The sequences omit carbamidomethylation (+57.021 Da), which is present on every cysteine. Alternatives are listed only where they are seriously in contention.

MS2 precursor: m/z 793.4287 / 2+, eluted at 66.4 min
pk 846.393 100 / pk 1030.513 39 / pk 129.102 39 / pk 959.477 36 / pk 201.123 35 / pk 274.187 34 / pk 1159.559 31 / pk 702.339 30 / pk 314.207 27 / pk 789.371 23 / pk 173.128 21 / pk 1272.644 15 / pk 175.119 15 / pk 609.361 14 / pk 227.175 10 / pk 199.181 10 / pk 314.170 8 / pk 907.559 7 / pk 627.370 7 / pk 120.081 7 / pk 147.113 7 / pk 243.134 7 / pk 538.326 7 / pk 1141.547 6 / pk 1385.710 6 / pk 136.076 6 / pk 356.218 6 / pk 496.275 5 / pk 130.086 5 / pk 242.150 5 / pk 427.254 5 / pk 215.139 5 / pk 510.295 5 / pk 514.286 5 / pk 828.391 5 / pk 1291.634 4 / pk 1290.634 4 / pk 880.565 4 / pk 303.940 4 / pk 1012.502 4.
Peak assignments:
175.119 y1 +R
274.187 y2 +V
702.339 y6
789.371 y7 +S
846.393 y8 +G
959.477 y9 +L
1030.513 y10 +A
1159.559 y11 +E
1272.644 y12 +L
201.123 b2 +TV
314.207 b3 +L
627.370 b6 +LEA
828.391 y8-H2O
1012.502 y10-H2O
1141.547 y11-H2O
538.326 b5-H2O
609.361 b6-H2O
173.128 a2
199.181 internal-LL-CO
215.139 internal-LE-CO
227.175 internal-LL
242.150 internal-ALG
243.134 internal-LE
314.170 internal-LEA
356.218 internal-LLE
427.254 internal-LLEA
First choice: TVLLEALGSPSEDVR [fairly high, 90%]
Matched intensity: 82%
Bonds covered: 10 of 14
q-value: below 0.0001
Source protein: Cullin-associated NEDD8-dissociated protein 2 (Cand2, Q6ZQ73)
Taxon: Mus musculus
Order taken from the database: T1-V2, P10-D13

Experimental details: This sample is of Mus musculus origin. The digesting enzyme was trypsin. Which instrument and fragmentation? Q Exactive HF and HCD.